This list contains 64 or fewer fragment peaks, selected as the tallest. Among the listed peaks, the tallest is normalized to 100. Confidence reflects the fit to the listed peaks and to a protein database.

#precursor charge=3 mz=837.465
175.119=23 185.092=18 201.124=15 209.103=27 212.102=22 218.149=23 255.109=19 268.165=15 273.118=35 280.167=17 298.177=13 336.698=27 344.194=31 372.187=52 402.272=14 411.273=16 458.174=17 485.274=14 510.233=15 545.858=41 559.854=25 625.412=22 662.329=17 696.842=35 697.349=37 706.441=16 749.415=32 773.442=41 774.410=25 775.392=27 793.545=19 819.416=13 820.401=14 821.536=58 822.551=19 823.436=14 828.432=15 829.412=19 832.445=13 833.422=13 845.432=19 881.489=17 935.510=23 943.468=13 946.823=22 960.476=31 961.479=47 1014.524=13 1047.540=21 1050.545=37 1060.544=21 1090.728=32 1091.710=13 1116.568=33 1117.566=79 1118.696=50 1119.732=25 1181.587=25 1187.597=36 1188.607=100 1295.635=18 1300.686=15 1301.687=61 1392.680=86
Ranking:
1. RILNKPVPSLPNMDSVFAEAIAK (fairly high)
PTMs: none | Theoretical neutral mass: 2509.3727 Da | Explained intensity: 35% | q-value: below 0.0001 | Order taken from the database: R1-K5, P6-V7, P8-L10, S15-V16, F17-E19, A20-I21, A22-K23
Matched peaks: 201.12 y2-17; 218.15 y2; 280.17 internal PSL-18; 298.18 internal PSL; 402.27 y4; 411.27 b7^2; 559.85 b10^2; 625.41 b5; 696.84 y13^2; 697.35 y13^2+i; 749.42 y7; 793.55 a7; 821.54 b7; 823.44 b15-17^2; 845.43 y16^2; 881.49 b16^2; 935.51 y9; 1050.55 y10; 1118.70 b10; 1181.59 y11; 1295.64 y12; 1392.68 y13
Probably co-isolated: GTNVIAGVWLEEAGQK (2+), giving 273.12 b3; 372.19 b4; 485.27 b5; 960.48 y8; 1116.57 y10; 1187.60 y11; 1300.69 y12

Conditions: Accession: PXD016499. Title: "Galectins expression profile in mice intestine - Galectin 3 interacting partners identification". The specimen is from Mus musculus. Conditions of this sample: strain: C57BL/6; material: jejunum enterocytes. Proteolysis was carried out with trypsin. Ions fragmented via HCD.